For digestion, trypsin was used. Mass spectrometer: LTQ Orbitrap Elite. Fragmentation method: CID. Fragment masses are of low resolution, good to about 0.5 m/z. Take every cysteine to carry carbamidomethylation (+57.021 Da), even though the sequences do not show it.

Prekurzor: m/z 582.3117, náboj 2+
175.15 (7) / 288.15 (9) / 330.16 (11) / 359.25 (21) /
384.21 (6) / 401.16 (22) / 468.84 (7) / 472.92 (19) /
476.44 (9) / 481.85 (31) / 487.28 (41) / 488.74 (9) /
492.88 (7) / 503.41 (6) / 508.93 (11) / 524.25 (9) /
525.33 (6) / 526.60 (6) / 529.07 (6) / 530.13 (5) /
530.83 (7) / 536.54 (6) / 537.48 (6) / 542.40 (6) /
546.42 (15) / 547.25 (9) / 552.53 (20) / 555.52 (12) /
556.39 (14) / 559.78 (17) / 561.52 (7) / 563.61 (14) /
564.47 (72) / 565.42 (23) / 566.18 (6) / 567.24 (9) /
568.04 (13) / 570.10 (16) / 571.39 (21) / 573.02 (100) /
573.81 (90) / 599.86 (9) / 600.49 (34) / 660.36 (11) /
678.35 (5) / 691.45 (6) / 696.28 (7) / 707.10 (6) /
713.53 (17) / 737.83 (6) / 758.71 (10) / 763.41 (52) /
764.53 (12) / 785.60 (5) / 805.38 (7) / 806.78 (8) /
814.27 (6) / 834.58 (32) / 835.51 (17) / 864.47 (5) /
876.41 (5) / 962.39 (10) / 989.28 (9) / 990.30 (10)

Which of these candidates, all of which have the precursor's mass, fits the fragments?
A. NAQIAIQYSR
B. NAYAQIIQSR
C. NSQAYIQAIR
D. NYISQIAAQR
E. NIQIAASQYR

The answer is C.

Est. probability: 99%
Peaks accounted for:
- 175.15: y1
- 288.15: y2
- 330.16: b3
- 359.25: y3
- 384.21: b4-NH3
- 401.16: b4
- 481.85: y8²⁺
- 487.28: y4
- 573.02: precursor-H2O²⁺
- 600.49: y5
- 660.36: b6-NH3
- 763.41: y6
- 764.53: y6 iso1
- 805.38: b7
- 834.58: y7
- 835.51: y7 iso1
- 876.41: b8